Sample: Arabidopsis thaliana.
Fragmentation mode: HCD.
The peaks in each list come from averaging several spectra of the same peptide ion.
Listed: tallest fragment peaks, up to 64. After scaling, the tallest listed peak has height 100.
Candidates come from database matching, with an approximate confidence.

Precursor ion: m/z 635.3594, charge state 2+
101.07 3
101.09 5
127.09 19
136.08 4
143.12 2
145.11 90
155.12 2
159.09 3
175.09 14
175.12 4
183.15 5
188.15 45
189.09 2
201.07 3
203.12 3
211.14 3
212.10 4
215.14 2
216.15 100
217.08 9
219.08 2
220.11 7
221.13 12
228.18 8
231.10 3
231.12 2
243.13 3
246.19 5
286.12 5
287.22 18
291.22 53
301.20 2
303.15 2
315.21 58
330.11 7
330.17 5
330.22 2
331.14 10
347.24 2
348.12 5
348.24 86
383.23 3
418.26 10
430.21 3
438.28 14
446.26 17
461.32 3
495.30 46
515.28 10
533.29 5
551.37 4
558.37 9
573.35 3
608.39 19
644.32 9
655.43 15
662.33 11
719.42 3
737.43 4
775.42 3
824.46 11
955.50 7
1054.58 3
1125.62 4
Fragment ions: y1 291.22, y2 348.24, y3 495.30, y4 608.39, y5 737.43, y6 824.46, y7 955.50, y8 1054.58, b1 216.15, b2 315.21, b3 446.26, b4 533.29, b5 662.33, b6 775.42, y2-H2O 330.22, y5-H2O 719.42, b4-H2O 515.28, b5-H2O 644.32, a1 188.15, a2 287.22, a3 418.26, int. SE-CO 189.09, int. MS-H2O 201.07, int. VM-CO 203.12, int. EL-CO 215.14, int. SE 217.08, int. MS 219.08, int. VM 231.12, int. EL 243.13, int. MSE-H2O 330.11, int. SEL 330.17, int. MSE 348.12, intact tag 145.11
Possible sequences: {"[iTRAQ4plex]-AVMSELFGK[iTRAQ4plex]": "99%"}
Mods: an iTRAQ 4-plex tag on the N-terminus and an iTRAQ 4-plex tag on K9
Elemental formula: C52[13C]6H96N12[15N]2O15S
Matched intensity: 79%
Backbone bonds with an ion: 8 of 8